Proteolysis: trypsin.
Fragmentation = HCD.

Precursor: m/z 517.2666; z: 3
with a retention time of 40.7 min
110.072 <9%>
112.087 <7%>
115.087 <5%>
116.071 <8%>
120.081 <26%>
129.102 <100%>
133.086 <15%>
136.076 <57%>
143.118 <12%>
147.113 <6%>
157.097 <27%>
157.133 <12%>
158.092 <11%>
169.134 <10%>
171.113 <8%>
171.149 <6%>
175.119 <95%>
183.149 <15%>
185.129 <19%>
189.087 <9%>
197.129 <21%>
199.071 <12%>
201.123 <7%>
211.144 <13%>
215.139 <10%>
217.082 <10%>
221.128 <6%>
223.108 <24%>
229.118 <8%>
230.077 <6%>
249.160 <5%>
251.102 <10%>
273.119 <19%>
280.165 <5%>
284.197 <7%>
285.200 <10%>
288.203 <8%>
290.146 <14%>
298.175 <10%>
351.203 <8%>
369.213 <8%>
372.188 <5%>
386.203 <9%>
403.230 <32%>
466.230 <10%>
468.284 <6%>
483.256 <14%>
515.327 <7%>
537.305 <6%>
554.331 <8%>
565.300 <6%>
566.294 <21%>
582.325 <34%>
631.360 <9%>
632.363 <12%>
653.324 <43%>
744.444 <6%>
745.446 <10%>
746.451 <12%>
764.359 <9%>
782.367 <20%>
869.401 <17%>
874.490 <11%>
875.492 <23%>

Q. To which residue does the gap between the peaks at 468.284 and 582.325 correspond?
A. For a gap of 114.041, the match is asparagine (N), with residue mass 114.043.

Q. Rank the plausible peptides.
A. VPLSANVSESYLDR (secure)

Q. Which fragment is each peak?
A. 175.119 -> y1, 290.146 -> y2, 403.230 -> y3, 566.294 -> y4, 653.324 -> y5, 782.367 -> y6, 869.401 -> y7, 197.129 -> b2, 468.284 -> b5, 582.325 -> b6, 158.092 -> y1-17, 273.119 -> y2-17, 386.203 -> y3-17, 764.359 -> y6-18, 565.300 -> b6-17, 169.134 -> a2, 554.331 -> a6, 183.149 -> internal-PL-28, 189.087 -> internal-SE-28, 199.071 -> internal-SE-18, 201.123 -> internal-LS, 211.144 -> internal-PL, 217.082 -> internal-SE, 223.108 -> internal-SY-28, 229.118 -> internal-LD, 251.102 -> internal-SY, 280.165 -> internal-PLS-18, 298.175 -> internal-PLS, 369.213 -> internal-PLSA, 372.188 -> internal-SANV, 483.256 -> internal-PLSAN, 112.087 -> imm. R-17, 136.076 -> imm. Y